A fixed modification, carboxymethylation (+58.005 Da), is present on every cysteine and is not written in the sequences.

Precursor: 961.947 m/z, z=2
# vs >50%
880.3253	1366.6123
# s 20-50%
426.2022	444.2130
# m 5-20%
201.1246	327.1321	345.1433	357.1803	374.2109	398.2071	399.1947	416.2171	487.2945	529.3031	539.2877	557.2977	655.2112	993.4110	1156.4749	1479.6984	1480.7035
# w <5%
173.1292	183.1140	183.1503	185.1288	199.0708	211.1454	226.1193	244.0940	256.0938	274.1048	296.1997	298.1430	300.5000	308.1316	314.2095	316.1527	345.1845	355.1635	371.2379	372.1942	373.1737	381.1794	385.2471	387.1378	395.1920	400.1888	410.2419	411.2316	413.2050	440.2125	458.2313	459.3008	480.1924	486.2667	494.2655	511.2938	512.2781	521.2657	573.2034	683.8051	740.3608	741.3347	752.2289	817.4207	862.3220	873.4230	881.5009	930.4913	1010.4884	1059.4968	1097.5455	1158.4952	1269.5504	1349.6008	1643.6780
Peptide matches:
1. AGDTVIPLYIPQCGECK - almost certain, 99%
PTMs: only the fixed ones | Formula: C83H131N19O29S2 | Share of listed intensity explained: 82% | Bonds covered: 10 of 16 | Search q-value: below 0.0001 | Protein's organism: Mus musculus | Order not shown by the fragments: A1-D3, P11-Q12, C13-E15, C16-K17
Identified fragments:
173.1292,TV-CO internal
183.1140,TV-H2O internal
183.1503,IP-CO internal
201.1246,TV internal
211.1454,IP internal
226.1193,PQ internal
244.0940,b3
256.0938,GDT-H2O internal
274.1048,GDT internal
296.1997,TVI-H2O internal
298.1430,DTV-H2O internal
308.1316,y2
314.2095,TVI internal
316.1527,DTV internal
327.1321,b4-H2O
345.1433,b4
373.1737,GDTV internal
374.2109,PLY internal
387.1378,PQC internal
416.2171,a5
426.2022,b5-H2O
444.2130,b5
487.2945,IPLY internal
529.3031,a6
539.2877,b6-H2O
557.2977,b6
573.2034,PQCGE internal
655.2112,y5
683.8051,y11²⁺
862.3220,y7-H2O
880.3253,y7
993.4110,y8
1156.4749,y9
1269.5504,y10
1366.6123,y11
1479.6984,y12
1480.7035,y12 isotope

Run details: The sample comes from Mus musculus. Sample conditions: material: CD4+ T cells. Digestion: trypsin. The mass spectrometer used for acquisition was Orbitrap Fusion.